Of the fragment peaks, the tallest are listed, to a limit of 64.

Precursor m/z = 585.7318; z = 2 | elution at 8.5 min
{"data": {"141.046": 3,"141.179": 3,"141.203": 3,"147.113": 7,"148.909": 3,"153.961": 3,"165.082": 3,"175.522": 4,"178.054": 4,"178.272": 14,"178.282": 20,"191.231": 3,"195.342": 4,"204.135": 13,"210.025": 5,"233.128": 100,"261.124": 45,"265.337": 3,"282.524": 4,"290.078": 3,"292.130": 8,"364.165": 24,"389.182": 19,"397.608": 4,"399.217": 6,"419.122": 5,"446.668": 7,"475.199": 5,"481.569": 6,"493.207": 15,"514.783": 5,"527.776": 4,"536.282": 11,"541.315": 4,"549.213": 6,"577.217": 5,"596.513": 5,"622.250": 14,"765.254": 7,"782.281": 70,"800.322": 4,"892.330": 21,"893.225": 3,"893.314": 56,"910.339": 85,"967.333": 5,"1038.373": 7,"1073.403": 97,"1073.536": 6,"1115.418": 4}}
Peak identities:
  147.113 y1 +K
  204.135 y2 +G
  364.165 y3 +C[+57.0215]
  493.207 y4 +E
  622.250 y5 +E
  782.281 y6 +C[+57.0215]
  910.339 y7 +Q
  1073.403 y8 +Y
  261.124 b2 +PY
  389.182 b3 +Q
  549.213 b4 +C[+57.0215]
  967.333 b7 +EEC[+57.0215]
  475.199 y4-H2O
  765.254 y6-NH3
  892.330 y7-H2O
  893.314 y7-NH3
  446.668 y7-H2O++
  233.128 a2
  577.217 p-NH3++
  292.130 internal YQ
  419.122 internal C[+57.0215]EE
Proposed peptide: PYQC[+57.0215]EEC[+57.0215]GK (99%)
Mods: carbamidomethylation on C4 and carbamidomethylation on C7
Molecular formula: C47H71N13O18S2
Precursor error: +0.8 ppm
Order not shown by the fragments: none

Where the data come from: Species in the dataset: Homo sapiens and Mus musculus. Experimental condition: genotype: JMJD5 wild type. The digesting enzyme was trypsin. These are HCD spectra acquired on Orbitrap Fusion Lumos.